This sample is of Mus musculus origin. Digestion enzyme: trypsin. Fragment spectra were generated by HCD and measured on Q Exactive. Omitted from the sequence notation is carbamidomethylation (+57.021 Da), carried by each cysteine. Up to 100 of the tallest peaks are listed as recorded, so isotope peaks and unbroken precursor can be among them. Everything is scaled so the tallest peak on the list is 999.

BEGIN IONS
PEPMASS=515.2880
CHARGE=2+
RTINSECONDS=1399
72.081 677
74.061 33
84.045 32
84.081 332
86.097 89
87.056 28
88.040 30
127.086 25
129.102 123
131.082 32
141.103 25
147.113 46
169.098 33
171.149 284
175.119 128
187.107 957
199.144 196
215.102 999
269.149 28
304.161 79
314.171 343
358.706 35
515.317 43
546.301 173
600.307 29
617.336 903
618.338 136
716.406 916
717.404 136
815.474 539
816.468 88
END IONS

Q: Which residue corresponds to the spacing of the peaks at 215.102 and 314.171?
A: Taking the difference yields 99.069, in agreement with valine (V), residue mass 99.068.

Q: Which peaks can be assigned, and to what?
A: 175.119 [y1], 304.161 [y2], 546.301 [y3], 617.336 [y4], 716.406 [y5], 358.706 [y5^2+], 815.474 [y6], 215.102 [b2], 314.171 [b3], 600.307 [y4-NH3], 88.040 [a1], 187.107 [a2], 171.149 [internal VV-CO], 199.144 [internal VV], 72.081 [imm(V)], 84.045 [imm(E-H2O)], 618.338 [y4 isotope], 717.404 [y5 isotope]

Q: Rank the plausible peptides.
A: DVVVAK[+114.0429]ER
Confidence in the match: 0.99
Could also be: nothing close

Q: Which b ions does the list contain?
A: b2 and b3.

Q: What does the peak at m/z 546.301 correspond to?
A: The peak at m/z 546.301 comes from y3, that is, the last 3 residues (KER), charge 1+.

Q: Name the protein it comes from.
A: Vacuolar protein sorting-associated protein 41 homolog (Vps41, Q5KU39), residues 352 to 359.